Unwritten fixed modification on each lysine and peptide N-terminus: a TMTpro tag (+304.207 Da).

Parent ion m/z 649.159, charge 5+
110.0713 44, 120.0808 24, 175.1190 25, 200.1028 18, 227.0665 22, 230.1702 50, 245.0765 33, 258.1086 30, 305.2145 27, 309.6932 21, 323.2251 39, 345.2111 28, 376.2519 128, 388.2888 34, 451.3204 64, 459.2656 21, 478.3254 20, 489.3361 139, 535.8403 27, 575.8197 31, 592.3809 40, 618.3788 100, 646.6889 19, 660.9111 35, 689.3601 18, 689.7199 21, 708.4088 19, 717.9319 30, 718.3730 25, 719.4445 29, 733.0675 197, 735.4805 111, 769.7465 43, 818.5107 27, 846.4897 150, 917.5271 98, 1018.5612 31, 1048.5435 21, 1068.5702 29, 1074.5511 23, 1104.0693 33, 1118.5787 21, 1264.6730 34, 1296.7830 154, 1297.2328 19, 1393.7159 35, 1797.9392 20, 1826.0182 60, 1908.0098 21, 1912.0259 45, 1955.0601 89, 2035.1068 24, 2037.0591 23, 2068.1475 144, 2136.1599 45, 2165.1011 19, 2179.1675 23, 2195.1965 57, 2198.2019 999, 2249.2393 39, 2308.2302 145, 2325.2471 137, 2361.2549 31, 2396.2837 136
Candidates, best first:
- ALEDLAQELEKENYHDQKR	0.99
Mods: only the fixed ones; Monoisotopic mass: 3240.7560 Da; Intensity explained: 46%; Organism: Mus musculus; Order not fixed by the main ion series: D4-L5, Y14-D16, Q17-K18
Labelled peaks: 175.1190 y1 +R | 735.4805 y3 +QK | 575.8197 y6^2+ +YHD | 1264.6730 y7 +N | 1393.7159 y8 +E | 1826.0182 y9 +K | 1955.0601 y10 +E | 2068.1475 y11 +L | 733.0675 y12^3+ +E | 2325.2471 y13 +Q | 2396.2837 y14 +A | 376.2519 b1 +A | 489.3361 b2 +L | 618.3788 b3 +E | 846.4897 b5 +DL | 917.5271 b6 +A | 2179.1675 y12-H2O | 2308.2302 y13-NH3 | 200.1028 internal AQ | 227.0665 internal ED-H2O | 245.0765 internal ED | 258.1086 internal QE | 110.0713 immonium H | 305.2145 whole tag

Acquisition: Organism: Mus musculus. Conditions of this sample: strain: C57BL/6J; genotype: wild type; mixed in run: ages 6, 15, 24 and 30 months. Peptides were produced with trypsin as the protease. Tandem mass spectra were obtained on Orbitrap Fusion Lumos.